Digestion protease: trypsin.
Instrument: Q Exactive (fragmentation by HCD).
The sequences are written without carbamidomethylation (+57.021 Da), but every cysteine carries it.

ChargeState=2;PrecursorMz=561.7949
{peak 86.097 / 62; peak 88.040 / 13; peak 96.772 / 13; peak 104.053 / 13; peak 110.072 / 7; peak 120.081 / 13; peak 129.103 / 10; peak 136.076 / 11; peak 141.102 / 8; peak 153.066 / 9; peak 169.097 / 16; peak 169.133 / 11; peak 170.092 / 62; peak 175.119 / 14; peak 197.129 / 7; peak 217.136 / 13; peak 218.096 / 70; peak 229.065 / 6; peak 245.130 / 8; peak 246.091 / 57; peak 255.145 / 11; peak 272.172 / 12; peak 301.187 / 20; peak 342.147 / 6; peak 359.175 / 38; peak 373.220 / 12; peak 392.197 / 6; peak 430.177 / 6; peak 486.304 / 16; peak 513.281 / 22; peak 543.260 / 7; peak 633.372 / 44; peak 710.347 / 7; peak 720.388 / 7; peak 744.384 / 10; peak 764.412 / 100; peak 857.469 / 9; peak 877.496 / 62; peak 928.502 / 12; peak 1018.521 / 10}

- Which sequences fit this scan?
  NMIMFLTPR
How sure: 99%
Alternative assignments: none found

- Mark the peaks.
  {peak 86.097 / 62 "imm L/I"; peak 88.040 / 13 "n/a"; peak 96.772 / 13 "n/a"; peak 104.053 / 13 "imm M"; peak 110.072 / 7 "n/a"; peak 120.081 / 13 "imm F"; peak 129.103 / 10 "n/a"; peak 136.076 / 11 "n/a"; peak 141.102 / 8 "n/a"; peak 153.066 / 9 "n/a"; peak 169.097 / 16 "n/a"; peak 169.133 / 11 "n/a"; peak 170.092 / 62 "n/a"; peak 175.119 / 14 "y1"; peak 197.129 / 7 "n/a"; peak 217.136 / 13 "int MI-CO"; peak 218.096 / 70 "a2"; peak 229.065 / 6 "b2-NH3"; peak 245.130 / 8 "int MI"; peak 246.091 / 57 "b2"; peak 255.145 / 11 "y2-NH3"; peak 272.172 / 12 "y2"; peak 301.187 / 20 "n/a"; peak 342.147 / 6 "b3-NH3"; peak 359.175 / 38 "b3"; peak 373.220 / 12 "y3"; peak 392.197 / 6 "int IMF"; peak 430.177 / 6 "n/a"; peak 486.304 / 16 "y4"; peak 513.281 / 22 "n/a"; peak 543.260 / 7 "n/a"; peak 633.372 / 44 "y5"; peak 710.347 / 7 "n/a"; peak 720.388 / 7 "n/a"; peak 744.384 / 10 "n/a"; peak 764.412 / 100 "y6"; peak 857.469 / 9 "n/a"; peak 877.496 / 62 "y7"; peak 928.502 / 12 "n/a"; peak 1018.521 / 10 "n/a"}

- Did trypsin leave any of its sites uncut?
  No missed sites.

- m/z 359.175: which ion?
  That peak, m/z 359.175, is b3: the first 3 residues (NMI), charge 1+.

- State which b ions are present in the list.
  b2 and b3.

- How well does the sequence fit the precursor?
  m/z calculated: 561.7936. Resulting error: +2.4 ppm.